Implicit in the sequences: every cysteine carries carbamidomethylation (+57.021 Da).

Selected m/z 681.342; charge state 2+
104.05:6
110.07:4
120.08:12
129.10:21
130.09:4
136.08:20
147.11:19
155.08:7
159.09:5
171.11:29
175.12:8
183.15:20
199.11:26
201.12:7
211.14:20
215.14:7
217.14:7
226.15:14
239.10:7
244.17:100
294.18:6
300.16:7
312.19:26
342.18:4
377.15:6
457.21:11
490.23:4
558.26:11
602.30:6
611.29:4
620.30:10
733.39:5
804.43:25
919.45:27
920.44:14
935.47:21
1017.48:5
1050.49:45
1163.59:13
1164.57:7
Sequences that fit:
1. TPLMDALFNDPK [very strong]
Modified residues: none
Elemental formula: C61H96N14O19S
Theoretical neutral mass: 1360.6697 Da
Intensity explained: 77%
Cleavages seen: 8 of 11
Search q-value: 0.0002
Species: Trypanosoma brucei
Fragment matches:
104.05:6 Imm-M
110.07:4 ?
120.08:12 Imm-F
129.10:21 y1-H2O
130.09:4 y1-NH3
136.08:20 ?
147.11:19 y1
155.08:7 ?
159.09:5 ?
171.11:29 a2
175.12:8 ?
183.15:20 internal PL-CO
199.11:26 b2
201.12:7 ?
211.14:20 internal PL
215.14:7 ?
217.14:7 ?
226.15:14 y2-H2O
239.10:7 ?
244.17:100 y2
294.18:6 b3-H2O
300.16:7 internal DAL
312.19:26 b3
342.18:4 internal PLM
377.15:6 internal FND
457.21:11 internal PLMD
490.23:4 internal LFND
558.26:11 b5
602.30:6 ?
611.29:4 b6-H2O
620.30:10 y5
733.39:5 y6
804.43:25 y7
919.45:27 y8
920.44:14 ?
935.47:21 ?
1017.48:5 ?
1050.49:45 y9
1163.59:13 ?
1164.57:7 ?

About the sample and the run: The sample was sourced from Trypanosoma brucei. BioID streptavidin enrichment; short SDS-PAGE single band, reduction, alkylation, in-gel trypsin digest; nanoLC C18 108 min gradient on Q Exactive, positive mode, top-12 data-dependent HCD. Proteolysis was carried out with trypsin. The spectra were recorded on Q Exactive. The peak lists were processed by MaxQuant, which moves fragments of known charge to their 1+ m/z.